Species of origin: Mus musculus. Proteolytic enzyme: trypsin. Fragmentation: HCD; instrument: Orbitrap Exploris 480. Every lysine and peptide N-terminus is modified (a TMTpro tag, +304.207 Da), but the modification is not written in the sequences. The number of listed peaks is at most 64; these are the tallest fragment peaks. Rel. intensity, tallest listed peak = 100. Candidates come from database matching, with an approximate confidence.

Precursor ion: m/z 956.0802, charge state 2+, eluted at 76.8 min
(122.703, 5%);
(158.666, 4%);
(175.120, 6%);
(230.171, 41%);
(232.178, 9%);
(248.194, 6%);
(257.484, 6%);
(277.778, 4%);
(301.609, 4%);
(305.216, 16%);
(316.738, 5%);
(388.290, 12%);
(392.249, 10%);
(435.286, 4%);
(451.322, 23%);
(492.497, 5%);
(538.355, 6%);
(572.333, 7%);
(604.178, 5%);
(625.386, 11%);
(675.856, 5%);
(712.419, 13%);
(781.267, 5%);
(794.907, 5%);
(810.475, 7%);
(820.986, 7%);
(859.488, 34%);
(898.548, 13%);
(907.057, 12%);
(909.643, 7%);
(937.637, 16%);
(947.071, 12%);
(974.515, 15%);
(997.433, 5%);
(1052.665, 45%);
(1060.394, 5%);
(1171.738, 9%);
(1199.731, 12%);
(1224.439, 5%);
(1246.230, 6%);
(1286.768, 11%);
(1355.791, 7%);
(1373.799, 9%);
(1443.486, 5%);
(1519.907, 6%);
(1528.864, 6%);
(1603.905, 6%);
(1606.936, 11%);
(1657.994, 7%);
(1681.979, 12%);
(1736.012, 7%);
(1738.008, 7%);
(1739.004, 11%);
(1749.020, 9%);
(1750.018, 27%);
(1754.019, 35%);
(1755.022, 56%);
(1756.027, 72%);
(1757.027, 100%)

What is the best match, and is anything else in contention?
1) SLKDFSSSK - 99%

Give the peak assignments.
305.216 is cleaved tag, 392.249 is b1, 451.322 is y1, 538.355 is y2, 625.386 is y3, 712.419 is y4, 859.488 is y5, 909.643 is a3, 937.637 is b3, 947.071 is precursor-H2O^2, 974.515 is y6, 1052.665 is b4, 1171.738 is a5, 1199.731 is b5, 1286.768 is b6, 1355.791 is b7-H2O, 1373.799 is b7, 1519.907 is y8

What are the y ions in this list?
y1, y2, y3, y4, y5, y6 and y8.

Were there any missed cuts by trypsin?
1, after K3.

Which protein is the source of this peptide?
Syntaxin-binding protein 1 (Stxbp1, O08599), residues 306 to 314.

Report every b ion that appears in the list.
b1, b3, b4, b5, b6 and b7.